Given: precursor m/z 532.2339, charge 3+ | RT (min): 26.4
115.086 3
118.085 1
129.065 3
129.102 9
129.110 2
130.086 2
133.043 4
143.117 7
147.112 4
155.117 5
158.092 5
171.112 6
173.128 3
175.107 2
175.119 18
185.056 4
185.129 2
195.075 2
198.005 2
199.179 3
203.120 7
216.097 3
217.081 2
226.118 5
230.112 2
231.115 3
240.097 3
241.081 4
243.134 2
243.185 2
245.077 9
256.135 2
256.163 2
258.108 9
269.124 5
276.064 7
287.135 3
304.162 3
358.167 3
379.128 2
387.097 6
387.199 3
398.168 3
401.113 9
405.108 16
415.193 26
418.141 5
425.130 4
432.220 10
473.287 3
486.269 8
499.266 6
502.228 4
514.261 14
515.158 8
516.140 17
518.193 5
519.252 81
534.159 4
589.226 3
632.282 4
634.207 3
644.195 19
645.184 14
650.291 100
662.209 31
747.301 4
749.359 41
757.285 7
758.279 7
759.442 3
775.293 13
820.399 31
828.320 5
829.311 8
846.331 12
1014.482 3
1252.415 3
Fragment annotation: 175.119 is y(1) +R, 304.162 is y(2) +E, 432.220 is y(3) +Q, 519.252 is y(4) +S, 650.291 is y(5) +M, 749.359 is y(6) +V, 820.399 is y(7) +A, 258.108 is b(2) +QE, 418.141 is b(3) +C(cam), 662.209 is b(5) +DE, 775.293 is b(6) +I, 846.331 is b(7) +A, 158.092 is y(1)-NH3, 287.135 is y(2)-NH3, 415.193 is y(3)-NH3, 502.228 is y(4)-NH3, 632.282 is y(5)-H2O, 240.097 is b(2)-H2O, 241.081 is b(2)-NH3, 401.113 is b(3)-NH3, 515.158 is b(4)-H2O, 516.140 is b(4)-NH3, 644.195 is b(5)-H2O, 645.184 is b(5)-NH3, 757.285 is b(6)-H2O, 828.320 is b(7)-H2O, 829.311 is b(7)-NH3, 230.112 is a(2), 747.301 is a(6), 143.117 is int(AV-CO), 171.112 is int(AV), 185.129 is int(IA), 203.120 is int(VM-CO), 216.097 is int(SQ), 217.081 is int(DE-CO), 231.115 is int(VM), 243.134 is int(EI), 245.077 is int(DE), 276.064 is int(C(cam)D), 387.097 is int(EC(cam)D-H2O), 405.108 is int(EC(cam)D), 518.193 is int(C(cam)DEI), 133.043 is imm. C(cam)
Proposed sequence: QEC(cam)DEIAVMSQER
How sure: very strong, 99%
PTMs: carbamidomethylation on C3; Formula: C62H103N19O26S2; Calculated monoisotopic mass: 1593.6763 Da; Bonds covered: 10 of 12; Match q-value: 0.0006; Protein: Acetyl-CoA acetyltransferase (HMP0721_1667, E6MHW2); Residues: 179-191; Organism: Pseudoramibacter alactolyticus; Neutral mass: 1593.680 Da

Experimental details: Species listed for the study: Anaerostipes caccae and Pseudoramibacter alactolyticus. The sample: material: cells; time: mid-exponential phase. Peptides were produced with trypsin as the protease. Acquisition: HCD on Q Exactive.